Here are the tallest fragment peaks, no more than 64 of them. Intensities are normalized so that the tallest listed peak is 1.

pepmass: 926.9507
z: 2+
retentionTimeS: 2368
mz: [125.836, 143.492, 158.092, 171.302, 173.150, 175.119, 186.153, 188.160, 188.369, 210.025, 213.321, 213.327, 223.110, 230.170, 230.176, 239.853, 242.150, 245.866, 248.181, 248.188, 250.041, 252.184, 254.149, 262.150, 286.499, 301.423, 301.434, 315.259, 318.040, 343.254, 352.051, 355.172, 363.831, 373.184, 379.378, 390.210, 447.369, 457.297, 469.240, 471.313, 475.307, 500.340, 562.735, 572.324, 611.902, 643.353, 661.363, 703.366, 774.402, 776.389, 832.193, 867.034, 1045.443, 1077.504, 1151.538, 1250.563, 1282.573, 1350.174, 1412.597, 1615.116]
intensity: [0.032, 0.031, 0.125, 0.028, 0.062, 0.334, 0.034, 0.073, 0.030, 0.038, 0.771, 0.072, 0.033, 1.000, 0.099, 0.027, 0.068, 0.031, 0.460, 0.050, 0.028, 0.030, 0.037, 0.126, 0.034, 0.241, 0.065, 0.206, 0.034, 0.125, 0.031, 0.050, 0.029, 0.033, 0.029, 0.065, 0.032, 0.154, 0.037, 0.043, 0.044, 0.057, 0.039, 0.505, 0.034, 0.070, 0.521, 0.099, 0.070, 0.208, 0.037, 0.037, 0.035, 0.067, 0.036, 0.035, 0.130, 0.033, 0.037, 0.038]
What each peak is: 175.119 is y1 | 262.150 is y2 | 390.210 is y3 | 661.363 is y6 | 776.389 is y7 | 343.254 is b1 | 457.297 is b2 | 572.324 is b3 | 703.366 is b4 | 774.402 is b5 | 1077.504 is b8 | 158.092 is y1-NH3 | 373.184 is y3-NH3 | 643.353 is y6-H2O | 315.259 is a1 | 230.170 is whole tag
Matches:
  [TMT6plex]-LNDMASTDDGTLQSR	secure, 99%
Molecular formula: C71[13C]4H126N21[15N]O30S
Calculated monoisotopic mass: 1851.8835 Da
Error: +1.8 ppm
Intensity explained: 53%
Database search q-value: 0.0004
From protein: Ran-binding protein 3 (Ranbp3, Q9CT10)
Precursor neutral mass: 1851.887 Da

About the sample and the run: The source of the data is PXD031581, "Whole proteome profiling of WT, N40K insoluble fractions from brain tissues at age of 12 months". The sample under study is from Mus musculus. Sample details: run type: fraction series; material: hippocampus; time: 12 months of age; extract: RIPA-insoluble fraction (8 M urea, 2% SDS); tmt mix: wild type and N40K transgenic; fraction: 30. enzyme=trypsin. For these measurements the instrument was Q Exactive HF and fragmentation was done by HCD.